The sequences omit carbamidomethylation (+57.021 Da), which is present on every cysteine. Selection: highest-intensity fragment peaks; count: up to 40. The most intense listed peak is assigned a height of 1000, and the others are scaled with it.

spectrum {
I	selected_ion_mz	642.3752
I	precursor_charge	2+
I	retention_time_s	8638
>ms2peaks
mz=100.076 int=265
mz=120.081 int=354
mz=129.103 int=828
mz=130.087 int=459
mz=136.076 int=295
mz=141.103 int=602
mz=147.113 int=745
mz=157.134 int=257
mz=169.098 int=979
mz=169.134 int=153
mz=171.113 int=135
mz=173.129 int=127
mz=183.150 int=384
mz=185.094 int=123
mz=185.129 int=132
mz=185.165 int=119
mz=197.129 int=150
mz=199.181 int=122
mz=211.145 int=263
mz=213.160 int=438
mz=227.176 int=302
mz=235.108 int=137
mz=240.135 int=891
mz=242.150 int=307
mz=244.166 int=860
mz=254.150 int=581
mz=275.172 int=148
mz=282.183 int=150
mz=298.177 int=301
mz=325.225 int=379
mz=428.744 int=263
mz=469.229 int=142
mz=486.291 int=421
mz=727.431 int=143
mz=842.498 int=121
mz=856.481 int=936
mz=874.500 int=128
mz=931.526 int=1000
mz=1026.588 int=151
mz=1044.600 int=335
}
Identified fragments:
mz,ion
147.11,y1 +K
244.17,y2 +P
727.43,y7
874.50,y8 +F
931.53,y9 +G
1044.60,y10 +I
169.10,b2 +AP
240.14,b3 +A
129.10,y1-H2O
130.09,y1-NH3
1026.59,y10-H2O
141.10,a2
157.13,internal AI-CO
171.11,internal IG
183.15,internal LP-CO
185.09,internal SP
185.13,internal AI
185.17,internal VL-CO
211.15,internal LP
213.16,internal VL
235.11,internal FS
242.15,internal AIG
282.18,internal PAI
120.08,immonium F
Proposed peptide: APAIGFSPSVLPK - very high, 99%
Chemical formula: C61H98N14O16
Mass error: +5.7 ppm
Matched intensity: 68%
From protein: Phosphatidylinositol 3-kinase C2 domain-containing subunit gamma (PIK3C2G, O75747)
Species: Homo sapiens

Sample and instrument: The analysed material came from Homo sapiens. Conditions of this sample: method: Q Exactive, LC-MS/MS. The enzyme used for digestion was trypsin. Fragmentation by HCD.